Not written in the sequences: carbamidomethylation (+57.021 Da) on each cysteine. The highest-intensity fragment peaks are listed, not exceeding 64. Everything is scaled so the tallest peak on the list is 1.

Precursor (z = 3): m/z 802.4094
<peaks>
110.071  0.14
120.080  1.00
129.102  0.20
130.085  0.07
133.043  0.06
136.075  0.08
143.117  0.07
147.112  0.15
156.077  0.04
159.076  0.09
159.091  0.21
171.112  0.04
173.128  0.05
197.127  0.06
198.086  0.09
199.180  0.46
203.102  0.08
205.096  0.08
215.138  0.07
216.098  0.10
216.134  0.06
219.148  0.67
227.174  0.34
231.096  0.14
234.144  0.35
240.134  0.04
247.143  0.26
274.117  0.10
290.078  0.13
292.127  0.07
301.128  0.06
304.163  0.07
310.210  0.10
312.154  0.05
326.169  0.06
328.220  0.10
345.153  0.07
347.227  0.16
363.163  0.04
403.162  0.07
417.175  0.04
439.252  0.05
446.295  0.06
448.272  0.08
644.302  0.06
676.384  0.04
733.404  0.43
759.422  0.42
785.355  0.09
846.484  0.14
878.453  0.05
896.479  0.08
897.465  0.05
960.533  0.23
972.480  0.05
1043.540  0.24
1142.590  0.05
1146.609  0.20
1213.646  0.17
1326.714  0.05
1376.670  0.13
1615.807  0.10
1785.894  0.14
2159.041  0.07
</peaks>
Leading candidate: no reliable match

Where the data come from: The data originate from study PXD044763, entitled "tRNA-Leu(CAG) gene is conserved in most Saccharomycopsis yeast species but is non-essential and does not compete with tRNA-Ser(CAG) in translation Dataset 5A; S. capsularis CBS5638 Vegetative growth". The biological source of the sample is Saccharomycopsis capsularis. The study asks whether the tRNA-Leu(CAG) gene retained in Saccharomycopsis yeasts takes part in translation of CUG codons, which are normally read as serine. This dataset holds proteomics of S. capsularis strain CBS5638 grown vegetatively, with peptide fractions and a whole cell lysate analysed to check whether CUG sites are translated as Ser or Leu. Sample details: strain: CBS5638; material: cells; time: 3 days (vegetative growth); medium: YPD agar. The protease used was trypsin. What were the spectra measured on? Q Exactive. Charge deconvolution was applied to those fragments whose charge was readable.